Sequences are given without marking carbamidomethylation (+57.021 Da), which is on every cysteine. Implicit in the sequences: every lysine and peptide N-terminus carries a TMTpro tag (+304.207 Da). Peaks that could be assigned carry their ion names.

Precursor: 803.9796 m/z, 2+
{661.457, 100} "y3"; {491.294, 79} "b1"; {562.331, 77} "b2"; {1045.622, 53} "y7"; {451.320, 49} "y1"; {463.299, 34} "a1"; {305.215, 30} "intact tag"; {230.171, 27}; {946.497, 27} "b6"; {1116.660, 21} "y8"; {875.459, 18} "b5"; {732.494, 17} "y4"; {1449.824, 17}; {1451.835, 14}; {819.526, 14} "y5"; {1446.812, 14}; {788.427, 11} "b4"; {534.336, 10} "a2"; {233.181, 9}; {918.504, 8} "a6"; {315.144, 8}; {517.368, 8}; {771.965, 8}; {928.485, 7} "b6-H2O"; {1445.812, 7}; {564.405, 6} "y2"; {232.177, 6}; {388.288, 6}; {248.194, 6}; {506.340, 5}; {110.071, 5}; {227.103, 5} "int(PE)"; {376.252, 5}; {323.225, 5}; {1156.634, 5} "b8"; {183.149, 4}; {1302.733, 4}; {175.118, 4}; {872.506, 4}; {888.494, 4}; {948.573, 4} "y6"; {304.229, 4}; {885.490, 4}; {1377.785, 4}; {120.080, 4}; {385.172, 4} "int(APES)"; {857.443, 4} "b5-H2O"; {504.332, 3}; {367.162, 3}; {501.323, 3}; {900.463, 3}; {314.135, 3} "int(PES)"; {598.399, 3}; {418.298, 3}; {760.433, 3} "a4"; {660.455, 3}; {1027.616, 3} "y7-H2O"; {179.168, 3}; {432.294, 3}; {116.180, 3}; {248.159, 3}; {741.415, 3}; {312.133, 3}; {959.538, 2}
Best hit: WAPESAPLK (confidence 0.99)
PTMs: only the fixed ones
Theoretical neutral mass: 1605.9376 Da
Error: +4.4 ppm
Matched intensity: 72%
Backbone bonds with an ion: 8 of 8
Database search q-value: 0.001
Observed mass: 1605.945 Da
Peptide ends: one end was not made by the enzyme

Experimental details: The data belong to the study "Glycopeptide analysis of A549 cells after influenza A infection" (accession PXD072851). The sample: organism: Homo sapiens; influenza A virus; strain: A549; material: cells; fraction: F14. Digested with trypsin. Ions fragmented via HCD.